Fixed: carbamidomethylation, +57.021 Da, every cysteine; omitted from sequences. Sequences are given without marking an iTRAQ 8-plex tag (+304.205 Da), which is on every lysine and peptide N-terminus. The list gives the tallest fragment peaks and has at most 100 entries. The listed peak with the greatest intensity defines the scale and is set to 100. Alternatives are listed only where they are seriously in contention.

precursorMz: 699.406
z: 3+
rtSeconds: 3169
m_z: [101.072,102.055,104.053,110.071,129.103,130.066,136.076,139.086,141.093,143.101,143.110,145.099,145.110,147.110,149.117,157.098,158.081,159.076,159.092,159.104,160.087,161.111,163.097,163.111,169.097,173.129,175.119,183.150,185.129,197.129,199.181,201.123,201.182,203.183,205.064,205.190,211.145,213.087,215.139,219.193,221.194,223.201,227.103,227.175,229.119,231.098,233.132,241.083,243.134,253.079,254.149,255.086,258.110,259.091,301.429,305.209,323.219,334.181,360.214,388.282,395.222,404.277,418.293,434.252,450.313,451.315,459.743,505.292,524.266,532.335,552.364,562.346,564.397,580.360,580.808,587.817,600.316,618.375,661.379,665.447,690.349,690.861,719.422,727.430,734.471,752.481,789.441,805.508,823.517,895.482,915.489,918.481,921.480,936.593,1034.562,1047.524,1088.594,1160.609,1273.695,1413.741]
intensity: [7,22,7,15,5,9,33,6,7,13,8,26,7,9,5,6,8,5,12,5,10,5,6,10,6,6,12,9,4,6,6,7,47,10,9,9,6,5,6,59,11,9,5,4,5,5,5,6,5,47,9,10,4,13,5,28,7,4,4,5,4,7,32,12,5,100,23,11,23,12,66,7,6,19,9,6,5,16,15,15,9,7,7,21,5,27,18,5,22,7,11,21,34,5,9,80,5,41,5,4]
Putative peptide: LNEQEELLASLTK
Est. probability: 0.99
Mods: only the fixed ones
Monoisotopic mass: 2095.1986 Da
Matched intensity: 38%
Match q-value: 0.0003
Source protein: Putative golgin subfamily A member 4-like (C7M84_011278, A0A3R7SQ41)
Precursor neutral mass: 2095.196 Da
Order taken from the database: none
Peak labels: 451.315: y1, 1047.524: b6, 552.364: y2, 1160.609: b7, 418.293: b1, 305.209: whole tag, 752.481: y4, 102.055: E immonium, 823.517: y5, 918.481: b5, 789.441: b4, 665.447: y3, 661.379: b3, 532.335: b2, 101.072: Q immonium, 936.593: y6, 1273.695: b8, 805.508: y5-H2O, 734.471: y4-H2O, 1413.741: b10-H2O

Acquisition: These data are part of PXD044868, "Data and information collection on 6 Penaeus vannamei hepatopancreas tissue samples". Derived from Penaeus vannamei. Experimental condition: material: hepatopancreas; treatment: white spot syndrome virus infection; time: 12 h post infection. The peptides come from proteins digested with trypsin. The instrument was Q Exactive HF.